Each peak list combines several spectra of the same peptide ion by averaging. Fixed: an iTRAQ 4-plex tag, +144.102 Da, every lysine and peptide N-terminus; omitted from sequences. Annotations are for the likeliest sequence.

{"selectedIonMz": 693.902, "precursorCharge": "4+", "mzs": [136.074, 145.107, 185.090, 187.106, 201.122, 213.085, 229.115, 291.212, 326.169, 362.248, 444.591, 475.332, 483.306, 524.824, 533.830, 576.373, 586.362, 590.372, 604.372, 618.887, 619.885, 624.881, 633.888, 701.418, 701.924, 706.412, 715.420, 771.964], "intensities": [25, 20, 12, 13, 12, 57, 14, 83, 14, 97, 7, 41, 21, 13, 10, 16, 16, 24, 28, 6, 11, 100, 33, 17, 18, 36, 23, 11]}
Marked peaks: y1 +K at 291.212; y2 +A at 362.248; y3 +L at 475.332; y4 +E at 604.372; b4 2+ at 483.306; b5 2+ +T at 533.830; b6 2+ +L at 590.372; b7 2+ +S at 633.888; b8 2+ +Y at 715.420; b9 2+ +L at 771.964; y4-H2O at 586.362; b5-H2O 2+ at 524.824; b7-H2O 2+ at 624.881; b8-H2O 2+ at 706.412; PD-CO internal at 185.090; LS internal at 201.122; PD internal at 213.085; DL internal at 229.115; LPD internal at 326.169; immonium Y at 136.074; intact tag at 145.107
Best candidate: KKFETLSYLPDLSDVELAK
Match probability: 99%
Formula: C117[13C]12H210N26[15N]4O36
Matched intensity: 89%

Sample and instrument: Species: Arabidopsis thaliana. Method used for fragmentation: HCD.